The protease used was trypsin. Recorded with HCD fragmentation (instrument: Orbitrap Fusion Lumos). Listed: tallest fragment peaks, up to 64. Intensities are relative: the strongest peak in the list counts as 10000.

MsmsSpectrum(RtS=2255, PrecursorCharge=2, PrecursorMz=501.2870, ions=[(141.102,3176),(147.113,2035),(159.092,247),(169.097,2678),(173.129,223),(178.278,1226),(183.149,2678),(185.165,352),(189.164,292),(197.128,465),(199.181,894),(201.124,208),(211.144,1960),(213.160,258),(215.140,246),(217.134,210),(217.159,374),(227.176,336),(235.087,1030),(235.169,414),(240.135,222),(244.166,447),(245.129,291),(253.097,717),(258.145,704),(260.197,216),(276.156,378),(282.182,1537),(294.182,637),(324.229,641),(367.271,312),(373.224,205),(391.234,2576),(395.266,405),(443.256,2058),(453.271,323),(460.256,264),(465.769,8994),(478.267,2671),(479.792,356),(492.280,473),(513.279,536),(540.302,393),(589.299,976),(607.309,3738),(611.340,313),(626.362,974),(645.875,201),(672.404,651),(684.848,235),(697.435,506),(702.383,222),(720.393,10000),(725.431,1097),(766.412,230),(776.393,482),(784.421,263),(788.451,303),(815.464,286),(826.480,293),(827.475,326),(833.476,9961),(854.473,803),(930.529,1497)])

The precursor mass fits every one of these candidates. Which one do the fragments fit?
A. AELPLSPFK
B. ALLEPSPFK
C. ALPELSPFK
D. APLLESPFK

D
Matched b and y ions: 7 for A, 7 for B, 9 for C and 13 for D.

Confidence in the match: 99%
Assigned peaks:
147.113,y1
294.182,y2
391.234,y3
478.267,y4
607.309,y5
720.393,y6
833.476,y7
930.529,y8
465.769,y8^2
169.097,b2
282.182,b3
395.266,b4
611.340,b6
373.224,y3-H2O
460.256,y4-H2O
589.299,y5-H2O
702.383,y6-H2O
815.464,y7-H2O
141.102,a2
367.271,a4
492.280,precursor-H2O^2
183.149,int(PL-CO)
199.181,int(LL-CO)
211.144,int(PL)
217.134,int(PF-CO)
227.176,int(LL)
245.129,int(PF)
324.229,int(PLL)
453.271,int(PLLE)
540.302,int(PLLES)